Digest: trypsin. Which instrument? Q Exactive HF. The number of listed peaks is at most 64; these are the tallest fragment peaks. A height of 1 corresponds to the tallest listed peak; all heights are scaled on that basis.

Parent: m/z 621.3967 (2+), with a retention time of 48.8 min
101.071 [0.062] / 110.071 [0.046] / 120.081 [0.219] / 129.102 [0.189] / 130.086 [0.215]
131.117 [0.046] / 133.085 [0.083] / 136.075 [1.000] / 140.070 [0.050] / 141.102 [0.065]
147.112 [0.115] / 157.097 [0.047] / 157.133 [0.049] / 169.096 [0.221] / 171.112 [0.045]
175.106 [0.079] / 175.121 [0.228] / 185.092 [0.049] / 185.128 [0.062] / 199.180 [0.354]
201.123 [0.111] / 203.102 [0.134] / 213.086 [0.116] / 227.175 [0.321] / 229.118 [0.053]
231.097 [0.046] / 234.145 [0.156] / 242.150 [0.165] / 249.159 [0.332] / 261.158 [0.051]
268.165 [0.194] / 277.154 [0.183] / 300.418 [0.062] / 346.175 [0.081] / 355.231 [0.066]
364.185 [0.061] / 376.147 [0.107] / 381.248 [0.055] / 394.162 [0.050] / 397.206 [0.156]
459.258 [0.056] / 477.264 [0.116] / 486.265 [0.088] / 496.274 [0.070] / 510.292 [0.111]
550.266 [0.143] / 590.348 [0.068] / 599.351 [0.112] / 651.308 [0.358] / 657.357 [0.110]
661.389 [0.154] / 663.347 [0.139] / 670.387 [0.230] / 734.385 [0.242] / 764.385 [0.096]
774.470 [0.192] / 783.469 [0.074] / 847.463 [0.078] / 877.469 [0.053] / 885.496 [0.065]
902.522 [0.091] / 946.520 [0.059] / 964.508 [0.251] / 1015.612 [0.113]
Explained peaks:
- 101.071: imm(Q)
- 129.102: y_1-H2O
- 130.086: y_1-NH3
- 147.112: y_1
- 199.180: a_2
- 227.175: b_2
- 355.231: LLQ internal
- 459.258: y_4-H2O
- 477.264: y_4
- 590.348: y_5
- 661.389: y_6
- 774.470: y_7
- 885.496: y_8-NH3
- 902.522: y_8
- 1015.612: y_9
Proposed peptide: ILLQLALTQTK
Chance of being right: 99%
Also possible: n/a
Modified residues: none
Monoisotopic mass: 1240.7755 Da
Mass error: +2.7 ppm
Explained intensity: 25%
Neutral mass: 1240.779 Da
Apparently also in the isolation window: ETYLAILM[Oxidation]DR (2+, m/z 620.81): b_2 231.097, b_3 394.162, y_4 550.266, y_5 663.347, y_6 734.385, y_7 847.463